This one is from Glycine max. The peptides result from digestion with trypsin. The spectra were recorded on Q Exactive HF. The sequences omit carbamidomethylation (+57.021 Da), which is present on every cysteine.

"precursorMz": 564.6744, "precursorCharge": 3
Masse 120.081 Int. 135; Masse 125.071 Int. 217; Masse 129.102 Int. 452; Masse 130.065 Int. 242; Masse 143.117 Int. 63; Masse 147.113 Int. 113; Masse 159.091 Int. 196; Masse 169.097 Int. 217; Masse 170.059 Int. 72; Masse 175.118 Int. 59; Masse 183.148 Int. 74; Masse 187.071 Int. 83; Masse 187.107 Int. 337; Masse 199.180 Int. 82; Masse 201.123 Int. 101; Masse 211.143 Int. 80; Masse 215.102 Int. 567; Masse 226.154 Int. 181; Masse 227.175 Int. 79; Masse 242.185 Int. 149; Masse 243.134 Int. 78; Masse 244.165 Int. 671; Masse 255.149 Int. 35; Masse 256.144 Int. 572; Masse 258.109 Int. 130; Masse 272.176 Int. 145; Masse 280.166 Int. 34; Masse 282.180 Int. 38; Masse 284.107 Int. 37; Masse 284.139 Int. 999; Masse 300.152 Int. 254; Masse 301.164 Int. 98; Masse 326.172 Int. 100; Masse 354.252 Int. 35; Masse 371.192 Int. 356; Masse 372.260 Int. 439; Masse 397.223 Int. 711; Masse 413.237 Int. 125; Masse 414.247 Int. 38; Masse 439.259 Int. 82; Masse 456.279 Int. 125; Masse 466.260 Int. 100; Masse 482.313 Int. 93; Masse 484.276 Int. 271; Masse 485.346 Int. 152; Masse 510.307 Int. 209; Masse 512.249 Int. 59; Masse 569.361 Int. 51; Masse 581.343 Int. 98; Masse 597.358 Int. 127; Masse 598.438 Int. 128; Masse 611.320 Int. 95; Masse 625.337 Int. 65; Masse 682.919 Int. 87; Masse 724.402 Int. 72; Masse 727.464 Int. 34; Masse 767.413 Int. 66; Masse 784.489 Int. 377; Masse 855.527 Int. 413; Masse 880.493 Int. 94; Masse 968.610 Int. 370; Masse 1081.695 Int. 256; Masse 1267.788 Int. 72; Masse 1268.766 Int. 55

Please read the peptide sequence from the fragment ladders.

The precursor ion at m/z 564.6744 carries charge 3+, so its neutral mass is 1691.001 Da.

Series: y; read from: C-terminus; start: water plus a proton (19.018):
y1 147.113: +128.095 = K
y2 244.165: +97.052 = P
y3 372.260: +128.095 = K
y4 485.346: +113.086 = L/I
y5 598.438: +113.092 = L/I
y6 727.464: +129.026 = E
y7 784.489: +57.025 = G
y8 855.527: +71.038 = A
y9 968.610: +113.083 = L/I
y10 1081.695: +113.085 = L/I
y11 1267.788: +186.093 = W
Gap from the last y ion to MH+: 424.22 = a stretch that the mass alone does not identify

b ions read from the N-terminal end; the starting point is a proton (1.007):
b2 215.102: +214.095 = a gap (could be D + V, in either order)
b? 611.320: +396.218 = a stretch that the mass alone does not identify
b? 724.402: +113.082 = L/I

Given the precursor mass, the b ion at 215.102 and the y ion at 1267.788 break bonds that are 210.13 apart: a gap (could be L/I + P, in either order)

From these steps alone: (214.095 Da)(210.13 Da)WLLAGELLKPK. Leu and Ile weigh the same, so both are written L.

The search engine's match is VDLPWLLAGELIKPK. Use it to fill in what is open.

214.095: VD, 214.095 by calculation
210.13: LP, 210.137 by calculation
The peptide's calculated mass is 1691.002 Da.

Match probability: 0.99
Annotated peaks: y1 = 147.11, y2 = 244.17, y3 = 372.26, y4 = 485.35, y5 = 598.44, y6 = 727.46, y7 = 784.49, y8 = 855.53, y9 = 968.61, y10 = 1081.70, y11 = 1267.79, y12++ = 682.92, b2 = 215.10, b5 = 611.32, b6 = 724.40, y1-H2O = 129.10, y2-H2O = 226.15, y3-H2O = 354.25, a2 = 187.11, int AGE = 258.11, int GEL = 300.15, int DLP = 326.17, int LAGE = 371.19, int LPW = 397.22, int GELI = 413.24, int LPWL = 510.31, int DLPW = 512.25, int PWLLA = 581.34, imm(W) = 159.09